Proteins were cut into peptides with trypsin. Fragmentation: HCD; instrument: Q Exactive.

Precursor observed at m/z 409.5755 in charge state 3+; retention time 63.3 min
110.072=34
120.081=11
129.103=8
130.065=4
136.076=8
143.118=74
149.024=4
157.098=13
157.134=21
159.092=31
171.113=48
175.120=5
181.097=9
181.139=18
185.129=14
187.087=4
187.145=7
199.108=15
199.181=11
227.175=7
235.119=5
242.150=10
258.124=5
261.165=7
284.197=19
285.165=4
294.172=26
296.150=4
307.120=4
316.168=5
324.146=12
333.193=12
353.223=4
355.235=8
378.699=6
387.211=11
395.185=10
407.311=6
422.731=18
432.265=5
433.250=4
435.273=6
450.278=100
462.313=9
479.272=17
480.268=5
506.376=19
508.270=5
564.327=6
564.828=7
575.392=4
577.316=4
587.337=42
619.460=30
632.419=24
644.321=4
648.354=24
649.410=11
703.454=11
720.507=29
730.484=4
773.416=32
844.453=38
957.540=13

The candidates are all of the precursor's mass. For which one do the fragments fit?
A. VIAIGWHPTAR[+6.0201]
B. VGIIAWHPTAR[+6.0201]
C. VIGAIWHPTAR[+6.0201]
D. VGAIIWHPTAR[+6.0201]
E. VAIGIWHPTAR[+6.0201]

It's B: VGIIAWHPTAR[+6.0201]. b and y ions with a match: 9 for A, 13 for B, 10 for C, 9 for D and 10 for E.

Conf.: near certain
Assignments:
* 110.072 = imm(H)
* 129.103 = a2
* 143.118 = int. GI-CO
* 157.098 = b2
* 157.134 = int. IA-CO
* 159.092 = imm(W)
* 171.113 = int. GI
* 181.097 = int. PT-H2O
* 181.139 = y1
* 185.129 = int. IA
* 199.108 = int. PT
* 199.181 = int. II-CO
* 227.175 = int. II
* 235.119 = int. HP
* 258.124 = int. AW
* 284.197 = int. GII
* 285.165 = y5-H2O(2+)
* 294.172 = y5(2+)
* 296.150 = int. WH-CO
* 324.146 = int. WH
* 353.223 = y3
* 355.235 = int. GIIA
* 378.699 = y6-NH3(2+)
* 387.211 = y6(2+)
* 395.185 = int. AWH
* 422.731 = y7(2+)
* 432.265 = y4-H2O
* 433.250 = y4-NH3
* 450.278 = y4
* 479.272 = y8(2+)
* 508.270 = int. IAWH
* 564.327 = y10(2+)
* 564.828 = y10(2+) isotope
* 587.337 = y5
* 773.416 = y6
* 844.453 = y7
* 957.540 = y8